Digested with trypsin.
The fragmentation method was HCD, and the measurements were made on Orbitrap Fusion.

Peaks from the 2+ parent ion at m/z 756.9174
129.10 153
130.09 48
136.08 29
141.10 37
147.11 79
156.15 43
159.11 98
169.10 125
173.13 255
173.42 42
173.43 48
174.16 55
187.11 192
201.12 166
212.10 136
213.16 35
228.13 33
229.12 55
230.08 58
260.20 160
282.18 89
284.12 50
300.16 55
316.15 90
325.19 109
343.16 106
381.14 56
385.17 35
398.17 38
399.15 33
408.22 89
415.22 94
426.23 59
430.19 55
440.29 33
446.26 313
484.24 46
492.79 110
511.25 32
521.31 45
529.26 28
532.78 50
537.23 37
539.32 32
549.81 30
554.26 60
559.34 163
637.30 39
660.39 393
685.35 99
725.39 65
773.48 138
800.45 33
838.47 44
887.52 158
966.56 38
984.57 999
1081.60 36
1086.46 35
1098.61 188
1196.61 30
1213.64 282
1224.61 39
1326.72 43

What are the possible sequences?
VSIDNPNITIGELK
Est. probability: 99%
Competing matches: none close

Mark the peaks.
984.57: y9, 660.39: y6, 446.26: y4, 1213.64: y11, 173.13: int. SI-CO, 187.11: b2, 1098.61: y10, 201.12: int. SI, 559.34: y5, 260.20: y2, 887.52: y8, 129.10: y1-H2O, 773.48: y7, 212.10: int. NP, 169.10: b2-H2O, 492.79: y9++, 325.19: int. PNI, 343.16: int. IDN, 159.11: a2, 415.22: b4, 316.15: int. SID, 282.18: b3-H2O, 147.11: y1, 426.23: int. PNIT, 230.08: int. DN, 229.12: int. ID, 430.19: int. SIDN, 300.16: int. IGE, 130.09: y1-NH3, 1326.72: y12, 966.56: y9-H2O, 1081.60: y10-NH3, 228.13: int. NI, 511.25: b5-H2O, 539.32: int. PNITI, 549.81: y10++, 1196.61: y11-NH3, 529.26: b5

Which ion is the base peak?
The ion y9 gives the peak at m/z 984.57; it corresponds to the last 9 residues (PNITIGELK), charge 1+.

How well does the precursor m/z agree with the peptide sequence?
Against the calculated m/z of 756.9170, the error is +0.5 ppm.